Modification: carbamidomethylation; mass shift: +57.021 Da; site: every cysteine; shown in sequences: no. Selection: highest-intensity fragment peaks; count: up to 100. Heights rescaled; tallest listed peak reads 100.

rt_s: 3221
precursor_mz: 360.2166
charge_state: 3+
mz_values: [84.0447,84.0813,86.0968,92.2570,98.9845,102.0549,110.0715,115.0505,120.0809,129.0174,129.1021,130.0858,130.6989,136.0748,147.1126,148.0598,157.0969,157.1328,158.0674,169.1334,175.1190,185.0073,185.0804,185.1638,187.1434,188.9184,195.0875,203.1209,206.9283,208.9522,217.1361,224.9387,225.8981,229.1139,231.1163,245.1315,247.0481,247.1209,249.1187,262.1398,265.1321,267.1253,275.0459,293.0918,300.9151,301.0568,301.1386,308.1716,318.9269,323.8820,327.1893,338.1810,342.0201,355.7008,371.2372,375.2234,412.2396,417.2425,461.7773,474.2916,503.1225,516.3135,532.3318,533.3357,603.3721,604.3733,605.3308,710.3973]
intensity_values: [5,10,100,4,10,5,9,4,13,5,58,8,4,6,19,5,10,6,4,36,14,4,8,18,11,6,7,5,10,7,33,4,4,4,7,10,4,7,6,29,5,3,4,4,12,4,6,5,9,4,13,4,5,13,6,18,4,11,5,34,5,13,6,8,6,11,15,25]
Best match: GVVIGHVLER
Est. probability: 0.99
Observed mass: 1077.628 Da
Matched peaks: 175.1190 y1, 417.2425 y3, 516.3135 y4, 327.1893 y5²⁺, 710.3973 y6, 355.7008 y6²⁺, 412.2396 y7²⁺, 461.7773 y8²⁺, 157.0969 b2, 129.1021 a2, 308.1716 internal-IGH, 84.0447 Imm-E-H2O, 86.0968 Imm-L/I, 102.0549 Imm-E, 110.0715 Imm-H

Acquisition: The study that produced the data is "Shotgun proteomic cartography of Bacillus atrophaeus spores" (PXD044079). The specimen is from Bacillus atrophaeus ATCC 9372. The sample: strain: ATCC 9372; material: spores; extract: SDS-PAGE single band, trypsin digest. Protease used: trypsin. The instrument used was Q Exactive HF.